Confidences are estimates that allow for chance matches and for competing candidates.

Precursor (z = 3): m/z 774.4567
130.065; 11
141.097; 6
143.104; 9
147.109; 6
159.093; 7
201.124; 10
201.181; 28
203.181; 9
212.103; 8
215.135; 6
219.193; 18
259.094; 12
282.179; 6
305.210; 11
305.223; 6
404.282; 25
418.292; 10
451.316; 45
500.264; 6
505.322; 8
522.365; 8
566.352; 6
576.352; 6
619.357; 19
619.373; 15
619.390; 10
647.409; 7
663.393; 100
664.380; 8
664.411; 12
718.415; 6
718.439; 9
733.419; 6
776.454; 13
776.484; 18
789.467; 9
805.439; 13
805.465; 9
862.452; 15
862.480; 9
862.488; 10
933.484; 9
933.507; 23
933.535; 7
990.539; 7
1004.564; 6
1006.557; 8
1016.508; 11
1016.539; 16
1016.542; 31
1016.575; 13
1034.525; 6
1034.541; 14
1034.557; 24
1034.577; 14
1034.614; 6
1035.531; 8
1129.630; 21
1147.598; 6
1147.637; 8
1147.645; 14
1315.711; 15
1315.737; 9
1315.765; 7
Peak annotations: immonium W = 159.09, SL internal = 201.12, b1 = 404.28, y1 = 451.32, b2 = 505.32, y2 = 566.35, b3 = 619.37, y3 = 663.39, y4 = 776.48, b4 = 805.44, b5 = 862.48, b6 = 933.51, a7 = 1006.56, b7-H2O = 1016.54, b7 = 1034.56, b8-H2O = 1129.63, b8 = 1147.65, b10-H2O = 1315.74
Best candidate: (+304.21)-VTNWGATLVSLVLPDK(+304.21) [99%]
Elemental formula: C93[13C]14H177N25[15N]2O29
Cleavages seen: 12 of 15
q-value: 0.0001
Observed mass: 2320.348 Da
Residues the ladder does not order: V9-V12

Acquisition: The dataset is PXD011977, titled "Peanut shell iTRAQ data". Organism: Arachis hypogaea. Conditions of this sample: run type: fraction series; material: shell; extract: high-pH reversed-phase peptide fraction; itraq channels: mixed treatment conditions. Proteins were proteolysed with trypsin. Measurements were performed with TripleTOF 5600 as the instrument.